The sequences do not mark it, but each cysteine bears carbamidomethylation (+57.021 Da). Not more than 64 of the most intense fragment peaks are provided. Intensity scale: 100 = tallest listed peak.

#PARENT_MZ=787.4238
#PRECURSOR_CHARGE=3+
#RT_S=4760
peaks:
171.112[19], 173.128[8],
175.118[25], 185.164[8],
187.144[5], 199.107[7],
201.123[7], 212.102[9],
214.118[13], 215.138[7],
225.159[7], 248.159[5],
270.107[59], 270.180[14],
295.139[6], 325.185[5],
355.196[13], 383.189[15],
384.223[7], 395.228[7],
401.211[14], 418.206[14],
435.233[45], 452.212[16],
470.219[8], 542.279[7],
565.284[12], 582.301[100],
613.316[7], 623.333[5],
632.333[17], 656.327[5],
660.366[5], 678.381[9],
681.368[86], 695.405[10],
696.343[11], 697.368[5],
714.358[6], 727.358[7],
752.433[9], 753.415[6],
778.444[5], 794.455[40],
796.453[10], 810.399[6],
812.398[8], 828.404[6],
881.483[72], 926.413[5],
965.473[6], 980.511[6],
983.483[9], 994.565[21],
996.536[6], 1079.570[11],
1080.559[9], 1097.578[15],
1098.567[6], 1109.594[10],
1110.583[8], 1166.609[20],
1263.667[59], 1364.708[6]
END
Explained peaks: 175.12 [y1+ +R]; 435.23 [y3+ +PY]; 582.30 [y4+ +F]; 681.37 [y5+ +V]; 794.46 [y6+ +L]; 881.48 [y7+ +S]; 994.57 [y8+ +L]; 1109.59 [y9+ +D]; 1166.61 [y10+ +G]; 1263.67 [y11+ +P]; 632.33 [y11++]; 1364.71 [y12+ +T]; 171.11 [b2+ +GL]; 270.18 [b3+ +V]; 384.22 [b4+ +N]; 695.41 [b7+ +PTL]; 796.45 [b8+ +T]; 996.54 [b10+ +EA]; 1097.58 [b11+ +T]; 418.21 [y3-NH3+]; 623.33 [y11-H2O++]; 980.51 [y18-NH3++]; 678.38 [b7-NH3+]; 778.44 [b8-H2O+]; 1079.57 [b11-H2O+]; 1080.56 [b11-NH3+]; 173.13 [int(LS-CO)]; 187.14 [int(TL-CO)]; 199.11 [int(PT)]; 201.12 [int(LS)]; 212.10 [int(NP)]; 214.12 [int(VN)]; 215.14 [int(TL)]; 270.11 [int(PGD)]; 383.19 [int(PGDL)]; 470.22 [int(PGDLS)]; 542.28 [int(PTLTE)]; 613.32 [int(PTLTEA)]
Best match: GLVNPTLTEATPGDLSLVFPYR
Conf.: firm, 99%
Other possibilities: -
PTMs: none; Mass error: +3.1 ppm; Intensity explained: 80%; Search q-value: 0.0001; Measured neutral mass: 2359.250 Da; Order not fixed by the main ion series: G1-L2, P5-L7, E9-A10, P20-Y21

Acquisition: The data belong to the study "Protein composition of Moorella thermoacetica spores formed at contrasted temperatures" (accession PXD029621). The biological material was derived from Moorella thermoacetica ATCC 39073. The study asks how sporulation temperature affects the structure and protein composition of Moorella thermoacetica spores. Spores were produced at the optimal (55 °C) or low-limit (45 °C) temperature, and total spore protein extracts were compared by label-free shotgun proteomics on three biological replicates per temperature. Experimental condition: strain: ATCC 39073; material: spores; treatment: sporulation at 55 °C; medium: meat liver agar; extract: total spore protein extract. The protein sample was treated with trypsin for digestion. Mass spectrometer: Exactive Plus. Fragmentation method: HCD.